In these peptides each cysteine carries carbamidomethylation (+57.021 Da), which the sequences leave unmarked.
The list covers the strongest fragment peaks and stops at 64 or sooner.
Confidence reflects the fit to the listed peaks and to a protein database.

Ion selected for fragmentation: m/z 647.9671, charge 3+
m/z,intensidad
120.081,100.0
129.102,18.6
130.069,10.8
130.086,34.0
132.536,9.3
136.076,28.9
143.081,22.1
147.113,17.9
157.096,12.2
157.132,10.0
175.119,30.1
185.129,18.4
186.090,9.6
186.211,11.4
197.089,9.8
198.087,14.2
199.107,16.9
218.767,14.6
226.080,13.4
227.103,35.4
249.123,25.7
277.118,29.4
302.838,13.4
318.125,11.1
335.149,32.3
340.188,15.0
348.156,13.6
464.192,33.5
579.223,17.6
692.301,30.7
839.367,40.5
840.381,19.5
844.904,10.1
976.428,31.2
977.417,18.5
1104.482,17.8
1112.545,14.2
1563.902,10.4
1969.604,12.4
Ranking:
1) AAQNNPEIQHFIDECR | confident
PTMs: only the fixed ones
Formula: C81H124N26O28S
Precursor error: -0.2 ppm
Share of listed intensity explained: 52%
Backbone bonds with an ion: 9 of 15
Source protein: Leucine--tRNA ligase (leuS, B4EV14)
Protein positions: 271-286
Neutral mass: 1940.879 Da
Peak identities:
| m/z | ion |
|---|---|
| 175.119 | y1 |
| 335.149 | y2 |
| 464.192 | y3 |
| 579.223 | y4 |
| 692.301 | y5 |
| 839.367 | y6 |
| 976.428 | y7 |
| 1104.482 | y8 |
| 143.081 | b2 |
| 318.125 | y2-NH3 |
| 199.107 | int. PE-CO |
| 227.103 | int. PE |
| 340.188 | int. PEI |
| 120.081 | Imm-F |

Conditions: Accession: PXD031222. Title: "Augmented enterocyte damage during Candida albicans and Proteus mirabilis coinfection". The study's record names Candida albicans and Proteus mirabilis HI4320. Conditions of this sample: strain: HI4320; medium: KBM cell culture medium; treatment: none (unconditioned medium); time: 5 h. Protein digestion was performed with trypsin. Acquisition instrument: Q Exactive HF.